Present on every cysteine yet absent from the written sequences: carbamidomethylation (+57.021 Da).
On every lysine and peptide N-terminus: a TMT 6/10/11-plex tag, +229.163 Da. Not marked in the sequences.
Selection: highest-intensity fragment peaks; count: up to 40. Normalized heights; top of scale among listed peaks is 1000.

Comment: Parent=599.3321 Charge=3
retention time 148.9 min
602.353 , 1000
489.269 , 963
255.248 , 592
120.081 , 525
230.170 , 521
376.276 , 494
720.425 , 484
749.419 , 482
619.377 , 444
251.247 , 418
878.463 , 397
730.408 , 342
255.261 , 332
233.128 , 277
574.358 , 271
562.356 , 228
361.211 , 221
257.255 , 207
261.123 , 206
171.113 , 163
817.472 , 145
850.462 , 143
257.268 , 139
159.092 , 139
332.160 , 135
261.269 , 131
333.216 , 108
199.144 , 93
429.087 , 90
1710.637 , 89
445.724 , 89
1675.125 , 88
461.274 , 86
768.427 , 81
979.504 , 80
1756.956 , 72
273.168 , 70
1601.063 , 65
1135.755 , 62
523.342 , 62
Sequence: MQLFETPTGWK
Posterior probability: 99%
Modified residues: only the fixed ones; Precursor mass error: +0.0 ppm; Matched intensity: 63%; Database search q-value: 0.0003; From protein: Phosphoglucomutase 1 (A0A3Q2CA10); Protein's organism: Cyprinodon variegatus
Explained peaks: 602.353 [b3] | 489.269 [b2] | 120.081 [imm. F] | 230.170 [intact tag] | 376.276 [y1] | 720.425 [y4] | 749.419 [b4] | 619.377 [y3] | 878.463 [b5] | 574.358 [a3] | 562.356 [y2] | 361.211 [b1] | 817.472 [y5] | 159.092 [imm. W] | 333.216 [a1] | 461.274 [a2] | 979.504 [b6] | 273.168 [y2-NH3(2+)]

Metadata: Taxonomy: Cyprinodon variegatus. Experimental condition: run type: fraction series; material: liver; sex: male; TMT mix: 5 ethinyl estradiol 100 ng/L pools and 5 solvent control (DMSO) pools; time: 7 days exposure. The digest was prepared with trypsin. Which instrument? LTQ Orbitrap Elite.